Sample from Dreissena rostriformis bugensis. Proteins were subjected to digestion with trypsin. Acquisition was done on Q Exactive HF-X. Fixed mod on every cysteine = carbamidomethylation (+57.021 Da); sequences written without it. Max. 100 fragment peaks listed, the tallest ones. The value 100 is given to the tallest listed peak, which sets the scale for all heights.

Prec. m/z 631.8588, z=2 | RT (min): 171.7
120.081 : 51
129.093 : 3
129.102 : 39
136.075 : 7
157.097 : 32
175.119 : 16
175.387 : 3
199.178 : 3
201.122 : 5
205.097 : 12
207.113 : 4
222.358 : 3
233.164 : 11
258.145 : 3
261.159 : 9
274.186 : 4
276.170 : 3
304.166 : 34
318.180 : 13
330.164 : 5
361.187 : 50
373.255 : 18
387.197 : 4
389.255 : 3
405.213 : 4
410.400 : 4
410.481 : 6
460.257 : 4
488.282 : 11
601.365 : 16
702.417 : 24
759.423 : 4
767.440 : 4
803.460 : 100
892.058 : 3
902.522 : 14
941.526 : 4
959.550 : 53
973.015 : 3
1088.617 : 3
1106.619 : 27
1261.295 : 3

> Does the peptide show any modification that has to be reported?
Yes, it has carbamylation on the N-terminus.

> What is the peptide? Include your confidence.
[Carbamyl]-LFGVTTLDVVR (fairly high)

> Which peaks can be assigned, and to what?
ion	m/z
y_1	175.119
y_2	274.186
y_3	373.255
y_4	488.282
y_5	601.365
y_6	702.417
y_7	803.460
y_8	902.522
y_9	959.550
y_10	1106.619
b_1	157.097
b_2	304.166
b_3	361.187
b_4	460.257
a_1	129.102
a_2	276.170
int(VT)	201.122
int(FG)	205.097
int(GVT)	258.145
int(TLD)	330.164
int(FGVT)	405.213
imm F	120.081

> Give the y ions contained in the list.
y1, y2, y3, y4, y5, y6, y7, y8, y9 and y10.

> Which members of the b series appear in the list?
b1, b2, b3 and b4.

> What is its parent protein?
Malate dehydrogenase (DPMN_015917, A0A9D4S426, Dreissena polymorpha), residues 166 to 176.

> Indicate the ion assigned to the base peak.
The peak at m/z 803.460 is assigned to y_7, which represents the last 7 residues (TTLDVVR), charge 1+.